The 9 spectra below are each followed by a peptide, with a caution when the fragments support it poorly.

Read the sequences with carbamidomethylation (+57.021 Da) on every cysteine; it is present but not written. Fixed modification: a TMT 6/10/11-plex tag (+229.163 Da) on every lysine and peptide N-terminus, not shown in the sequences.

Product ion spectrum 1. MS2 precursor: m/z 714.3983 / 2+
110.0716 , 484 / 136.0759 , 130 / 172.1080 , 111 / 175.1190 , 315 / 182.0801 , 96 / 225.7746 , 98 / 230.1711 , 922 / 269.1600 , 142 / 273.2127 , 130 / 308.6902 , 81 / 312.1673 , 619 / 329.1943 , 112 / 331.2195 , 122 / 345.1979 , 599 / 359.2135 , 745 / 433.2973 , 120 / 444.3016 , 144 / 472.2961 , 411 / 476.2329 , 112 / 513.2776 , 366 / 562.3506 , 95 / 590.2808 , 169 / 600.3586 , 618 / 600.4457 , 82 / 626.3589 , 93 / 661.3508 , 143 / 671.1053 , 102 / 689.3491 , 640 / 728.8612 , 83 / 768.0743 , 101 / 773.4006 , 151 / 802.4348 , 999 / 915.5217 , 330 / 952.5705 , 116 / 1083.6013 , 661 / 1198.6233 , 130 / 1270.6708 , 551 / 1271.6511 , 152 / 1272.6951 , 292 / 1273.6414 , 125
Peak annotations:
175.1190,y1
329.1943,y3
513.2776,y5
626.3589,y6
952.5705,y10
1083.6013,y11
345.1979,b1
476.2329,b2
590.2808,b4
689.3491,b5
802.4348,b6
915.5217,b7
312.1673,y3-NH3
661.3508,a5
230.1711,whole tag
Matches:
1. DMGGVLIPSPGR (confidence 0.99)
Calculated mass: 1426.7805 Da | Error: +1.1 ppm | Matched intensity: 54% | Specificity: one end was not made by the enzyme | Order not fixed by the main ion series: P8-S9, P10-G11

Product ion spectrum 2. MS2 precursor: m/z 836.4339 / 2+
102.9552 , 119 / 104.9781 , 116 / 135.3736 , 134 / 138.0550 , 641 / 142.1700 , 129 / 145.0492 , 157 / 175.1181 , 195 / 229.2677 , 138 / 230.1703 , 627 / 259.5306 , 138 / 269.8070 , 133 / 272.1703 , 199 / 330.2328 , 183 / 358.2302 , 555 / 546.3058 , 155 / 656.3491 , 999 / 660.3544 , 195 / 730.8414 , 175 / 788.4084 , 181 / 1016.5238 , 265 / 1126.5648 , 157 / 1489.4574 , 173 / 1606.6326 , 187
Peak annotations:
175.1181,y1
272.1703,y2
656.3491,y6
1126.5648,y10
358.2302,b1
546.3058,b3
660.3544,b4
788.4084,b5
1016.5238,b7
330.2328,a1
230.1703,whole tag
Matches:
1. QSTNQLDVGNNPR (confidence 0.99)
Calculated mass: 1670.8539 Da | Error: -0.4 ppm | Matched intensity: 62% | Specificity: one end was not made by the enzyme | Order not fixed by the main ion series: S2-T3, L6-D7, V8-N11

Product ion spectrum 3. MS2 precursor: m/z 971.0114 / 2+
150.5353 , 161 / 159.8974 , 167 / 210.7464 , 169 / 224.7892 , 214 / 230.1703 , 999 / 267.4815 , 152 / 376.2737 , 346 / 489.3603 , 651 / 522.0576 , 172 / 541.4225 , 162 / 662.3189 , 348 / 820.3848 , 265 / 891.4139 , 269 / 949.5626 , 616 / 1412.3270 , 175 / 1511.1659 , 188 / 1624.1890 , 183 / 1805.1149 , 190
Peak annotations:
376.2737,y1
489.3603,y2
949.5626,y6
662.3189,b4
820.3848,b6
891.4139,b7
230.1703,whole tag
Matches:
1. SCGQASATPFTDIK (confidence 0.90)
Calculated mass: 1940.0079 Da | Error: +0.2 ppm | Matched intensity: 64% | Specificity: one end was not made by the enzyme | Order not fixed by the main ion series: S1-Q4, A5-S6, P9-D12

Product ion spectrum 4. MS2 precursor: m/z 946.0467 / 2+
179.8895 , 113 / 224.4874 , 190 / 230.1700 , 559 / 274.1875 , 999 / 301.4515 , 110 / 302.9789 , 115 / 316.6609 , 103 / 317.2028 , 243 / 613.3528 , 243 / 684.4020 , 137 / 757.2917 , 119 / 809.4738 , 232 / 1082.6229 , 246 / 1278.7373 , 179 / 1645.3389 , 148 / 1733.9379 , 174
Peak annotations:
274.1875,y2
684.4020,y6
1082.6229,y10
1278.7373,y12
317.2028,b1
613.3528,b4
809.4738,b6
230.1700,whole tag
Matches:
1. SPQAPVPTTVPVVDVR (confidence 0.90)
Calculated mass: 1890.0778 Da | Error: +0.6 ppm | Matched intensity: 73% | Specificity: one end was not made by the enzyme | Order not fixed by the main ion series: P2-A4, P5-V6, P7-V10, P11-D14, V15-R16

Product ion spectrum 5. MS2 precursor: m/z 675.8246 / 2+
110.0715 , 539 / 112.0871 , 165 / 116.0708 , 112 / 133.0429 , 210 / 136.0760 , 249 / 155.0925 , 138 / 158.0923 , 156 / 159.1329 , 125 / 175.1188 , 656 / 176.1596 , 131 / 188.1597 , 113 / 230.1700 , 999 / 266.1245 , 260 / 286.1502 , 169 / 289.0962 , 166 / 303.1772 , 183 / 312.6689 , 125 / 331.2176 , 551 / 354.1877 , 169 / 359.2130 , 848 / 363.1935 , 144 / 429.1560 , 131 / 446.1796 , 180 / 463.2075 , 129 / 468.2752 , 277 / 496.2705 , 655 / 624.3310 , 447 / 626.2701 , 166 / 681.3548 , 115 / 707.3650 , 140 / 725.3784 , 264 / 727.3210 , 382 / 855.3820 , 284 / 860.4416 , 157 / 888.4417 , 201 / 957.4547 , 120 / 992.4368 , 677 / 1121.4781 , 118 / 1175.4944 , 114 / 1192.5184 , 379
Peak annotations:
175.1188,y1
303.1772,y2
463.2075,y3
626.2701,y4
727.3210,y5
855.3820,y6
992.4368,y7
359.2130,b1
496.2705,b2
624.3310,b3
725.3784,b4
363.1935,b4++
888.4417,b5
158.0923,y1-NH3
286.1502,y2-NH3
446.1796,y3-NH3
707.3650,b4-H2O
354.1877,b4-H2O++
331.2176,a1
468.2752,a2
860.4416,a5
266.1245,internal HQ
289.0962,internal CQ
110.0715,imm(H)
112.0871,imm(R-NH3)
133.0429,imm(C(cam))
136.0760,imm(Y)
230.1700,whole tag
Matches:
1. EHQTYCQR (confidence 0.99)
Calculated mass: 1349.6349 Da | Error: -0.2 ppm | Matched intensity: 85% | Specificity: one end was not made by the enzyme | Order not fixed by the main ion series: none

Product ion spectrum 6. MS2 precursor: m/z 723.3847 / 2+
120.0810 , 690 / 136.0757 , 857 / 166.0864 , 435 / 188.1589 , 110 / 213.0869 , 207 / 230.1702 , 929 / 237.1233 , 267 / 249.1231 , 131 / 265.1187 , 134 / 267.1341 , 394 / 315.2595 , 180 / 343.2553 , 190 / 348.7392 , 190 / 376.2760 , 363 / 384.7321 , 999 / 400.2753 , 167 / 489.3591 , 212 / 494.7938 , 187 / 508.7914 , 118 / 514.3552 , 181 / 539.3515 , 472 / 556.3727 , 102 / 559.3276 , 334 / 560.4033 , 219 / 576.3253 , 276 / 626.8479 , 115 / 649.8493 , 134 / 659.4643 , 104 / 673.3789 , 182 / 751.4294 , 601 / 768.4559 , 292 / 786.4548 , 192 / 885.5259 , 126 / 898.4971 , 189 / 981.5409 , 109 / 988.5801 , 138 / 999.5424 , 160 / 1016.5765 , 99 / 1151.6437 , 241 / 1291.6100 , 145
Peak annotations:
166.0864,y1
267.1341,y2
400.2753,b2
556.3727,b3
768.4559,b5
384.7321,b5++
1016.5765,b7
508.7914,b7++
249.1231,y2-H2O
539.3515,b3-NH3
751.4294,b5-NH3
898.4971,b6-NH3
999.5424,b7-NH3
988.5801,a7
213.0869,internal PD
237.1233,internal TY-CO
265.1187,internal TY
120.0810,imm(F)
136.0757,imm(Y)
230.1702,whole tag
Matches:
1. GLRPDFTYTF (confidence 0.99)
Calculated mass: 1444.7554 Da | Error: -0.4 ppm | Matched intensity: 66% | Specificity: one end was not made by the enzyme | Order not fixed by the main ion series: G1-L2, P4-D5, F6-T7

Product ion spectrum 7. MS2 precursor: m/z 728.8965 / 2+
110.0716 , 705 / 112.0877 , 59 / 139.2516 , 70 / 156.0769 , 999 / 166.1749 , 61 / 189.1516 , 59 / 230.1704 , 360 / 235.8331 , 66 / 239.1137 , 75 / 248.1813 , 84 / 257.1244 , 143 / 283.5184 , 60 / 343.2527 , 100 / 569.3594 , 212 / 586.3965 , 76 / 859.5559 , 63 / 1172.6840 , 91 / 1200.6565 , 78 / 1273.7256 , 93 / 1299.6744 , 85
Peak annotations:
156.0769,y1
257.1244,y2
343.2527,b1
586.3965,b3
1200.6565,b8
239.1137,y2-H2O
569.3594,b3-NH3
110.0716,imm(H)
112.0877,imm(R-NH3)
230.1704,whole tag
Matches:
1. LSRPFQNQTH (confidence 0.75)

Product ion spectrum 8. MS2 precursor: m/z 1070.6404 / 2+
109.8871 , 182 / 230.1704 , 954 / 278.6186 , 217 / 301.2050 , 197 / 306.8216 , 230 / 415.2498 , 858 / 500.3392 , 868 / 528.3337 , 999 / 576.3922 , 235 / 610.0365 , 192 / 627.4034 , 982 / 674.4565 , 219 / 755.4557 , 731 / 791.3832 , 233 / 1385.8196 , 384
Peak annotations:
576.3922,y3
1385.8196,y11
301.2050,b1
415.2498,b2
528.3337,b3
627.4034,b4
755.4557,b5
500.3392,a3
230.1704,whole tag
Matches:
1. ANIVQPLAETGLQLSK (confidence 0.90)
Calculated mass: 2139.2669 Da | Error: -0.3 ppm | Matched intensity: 83% | Specificity: one end was not made by the enzyme | Order not fixed by the main ion series: P6-Q13, L14-K16

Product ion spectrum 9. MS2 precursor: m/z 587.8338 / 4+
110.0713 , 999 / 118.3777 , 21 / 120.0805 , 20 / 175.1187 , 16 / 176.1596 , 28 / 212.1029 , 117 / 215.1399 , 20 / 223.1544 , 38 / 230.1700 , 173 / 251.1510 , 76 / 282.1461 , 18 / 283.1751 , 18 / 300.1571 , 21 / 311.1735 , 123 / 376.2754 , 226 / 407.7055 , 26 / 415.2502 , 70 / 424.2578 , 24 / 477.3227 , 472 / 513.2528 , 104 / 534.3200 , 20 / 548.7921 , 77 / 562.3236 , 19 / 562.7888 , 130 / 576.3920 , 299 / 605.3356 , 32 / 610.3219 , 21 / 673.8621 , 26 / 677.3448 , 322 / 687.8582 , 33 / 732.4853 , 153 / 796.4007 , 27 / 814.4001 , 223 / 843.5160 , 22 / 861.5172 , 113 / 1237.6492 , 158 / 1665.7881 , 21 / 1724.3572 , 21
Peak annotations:
376.2754,y1
477.3227,y2
576.3920,y3
732.4853,y5
861.5172,y6
415.2502,b2
562.3236,b3
677.3448,b4
814.4001,b5
407.7055,b5++
513.2528,b7++
562.7888,b8++
1237.6492,b9
687.8582,b10++
843.5160,y6-H2O
796.4007,b5-H2O
610.3219,b9-H2O++
534.3200,a3
212.1029,internal PN
223.1544,internal IH-CO
251.1510,internal IH
282.1461,internal LEG-H2O
300.1571,internal LEG
311.1735,internal PNV
424.2578,internal PNVI
110.0713,imm(H)
120.0805,imm(F)
230.1700,whole tag
Matches:
1. GQFDHPNVIHLEGVVTK (confidence 0.99)
Calculated mass: 2347.3054 Da | Error: +0.3 ppm | Matched intensity: 94% | Specificity: one end was not made by the enzyme | Order not fixed by the main ion series: G1-Q2, P6-N7, G13-V14

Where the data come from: The sample analysed here came from Homo sapiens. Proteins were cut into peptides with trypsin.